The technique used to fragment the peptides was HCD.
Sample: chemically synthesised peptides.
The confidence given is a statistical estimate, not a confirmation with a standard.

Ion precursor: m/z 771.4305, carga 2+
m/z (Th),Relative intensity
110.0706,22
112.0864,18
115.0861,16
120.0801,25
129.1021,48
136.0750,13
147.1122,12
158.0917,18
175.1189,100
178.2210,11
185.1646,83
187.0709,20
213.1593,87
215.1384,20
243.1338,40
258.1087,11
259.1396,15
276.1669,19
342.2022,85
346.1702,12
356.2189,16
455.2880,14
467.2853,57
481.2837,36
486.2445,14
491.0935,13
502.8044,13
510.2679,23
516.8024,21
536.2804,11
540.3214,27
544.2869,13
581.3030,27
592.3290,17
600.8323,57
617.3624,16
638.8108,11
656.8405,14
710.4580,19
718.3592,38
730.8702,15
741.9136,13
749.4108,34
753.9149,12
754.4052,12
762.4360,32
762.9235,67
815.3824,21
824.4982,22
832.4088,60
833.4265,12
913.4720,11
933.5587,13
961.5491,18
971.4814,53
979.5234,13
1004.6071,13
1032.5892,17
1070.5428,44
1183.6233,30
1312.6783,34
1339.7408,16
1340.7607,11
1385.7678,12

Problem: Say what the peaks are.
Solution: y1+ = 175.1189 | y2+ = 276.1669 | y4+ = 510.2679 | y5+ = 581.3030 | y6+ = 718.3592 | y7+ = 832.4088 | y9++ = 544.2869 | y10++ = 600.8323 | b2+ = 213.1593 | b3+ = 342.2022 | b4+ = 455.2880 | b6+ = 710.4580 | b7+ = 824.4982 | b8+ = 961.5491 | b8++ = 481.2837 | b9+ = 1032.5892 | b9++ = 516.8024 | y1-NH3+ = 158.0917 | y2-NH3+ = 259.1396 | y3-NH3+ = 346.1702 | y7-NH3+ = 815.3824 | y8-NH3+ = 971.4814 | y8-NH3++ = 486.2445 | y9-NH3+ = 1070.5428 | y10-NH3+ = 1183.6233 | y10-NH3++ = 592.3290 | y11-NH3+ = 1312.6783 | y11-NH3++ = 656.8405 | a2+ = 185.1646 | a8+ = 933.5587 | prec-H2O++ = 762.4360 | prec-NH3++ = 762.9235 | internal-LE-CO = 215.1384 | internal-LE = 243.1338 | internal-LEL = 356.2189 | imm H = 110.0706 | imm R-NH3 = 112.0864 | imm F = 120.0801

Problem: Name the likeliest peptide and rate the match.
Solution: VLELVRNHAFSTR
Match probability: 99%
Other candidates: none

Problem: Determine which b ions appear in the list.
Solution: b2, b3, b4, b6, b7, b8 and b9.

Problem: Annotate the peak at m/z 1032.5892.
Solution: The signal at m/z 1032.5892 corresponds to b9+, namely the first 9 residues (VLELVRNHA), charge 1+.